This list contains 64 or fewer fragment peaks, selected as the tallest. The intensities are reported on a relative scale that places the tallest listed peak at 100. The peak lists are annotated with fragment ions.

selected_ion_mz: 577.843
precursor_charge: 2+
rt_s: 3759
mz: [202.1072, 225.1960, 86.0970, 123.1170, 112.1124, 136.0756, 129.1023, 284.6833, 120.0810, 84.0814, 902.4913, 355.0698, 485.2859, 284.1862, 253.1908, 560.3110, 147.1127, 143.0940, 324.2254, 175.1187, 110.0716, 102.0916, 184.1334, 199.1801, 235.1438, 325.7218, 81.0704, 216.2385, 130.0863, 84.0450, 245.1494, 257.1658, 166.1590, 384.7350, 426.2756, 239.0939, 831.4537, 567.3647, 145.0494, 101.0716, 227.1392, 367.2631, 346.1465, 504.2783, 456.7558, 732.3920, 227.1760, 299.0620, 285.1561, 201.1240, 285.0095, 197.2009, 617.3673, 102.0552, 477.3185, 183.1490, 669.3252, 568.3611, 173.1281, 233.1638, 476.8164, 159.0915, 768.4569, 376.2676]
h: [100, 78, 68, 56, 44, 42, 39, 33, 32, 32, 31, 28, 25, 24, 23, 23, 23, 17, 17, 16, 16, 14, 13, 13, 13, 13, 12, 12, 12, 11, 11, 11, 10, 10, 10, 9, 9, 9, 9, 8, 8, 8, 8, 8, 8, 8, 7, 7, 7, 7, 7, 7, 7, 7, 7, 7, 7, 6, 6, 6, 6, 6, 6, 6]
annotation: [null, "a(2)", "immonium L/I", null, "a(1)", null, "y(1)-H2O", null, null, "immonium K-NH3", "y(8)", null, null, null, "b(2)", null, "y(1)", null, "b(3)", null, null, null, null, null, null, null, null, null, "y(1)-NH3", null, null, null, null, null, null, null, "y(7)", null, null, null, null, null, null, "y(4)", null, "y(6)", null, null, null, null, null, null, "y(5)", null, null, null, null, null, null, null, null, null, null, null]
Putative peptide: (+26.02)-IIAVDINKDK (0.65) / anything else (0.35)
Neutral mass: 1153.671 Da

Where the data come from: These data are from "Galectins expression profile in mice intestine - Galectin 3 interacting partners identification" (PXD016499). Species of origin: Mus musculus. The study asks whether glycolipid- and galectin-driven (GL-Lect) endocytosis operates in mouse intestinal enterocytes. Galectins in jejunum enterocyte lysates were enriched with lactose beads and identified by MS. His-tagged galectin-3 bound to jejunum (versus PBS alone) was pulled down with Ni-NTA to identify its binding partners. Conditions of this sample: strain: C57BL/6; material: jejunum enterocytes. Digestion protease: trypsin. Method used for fragmentation: HCD.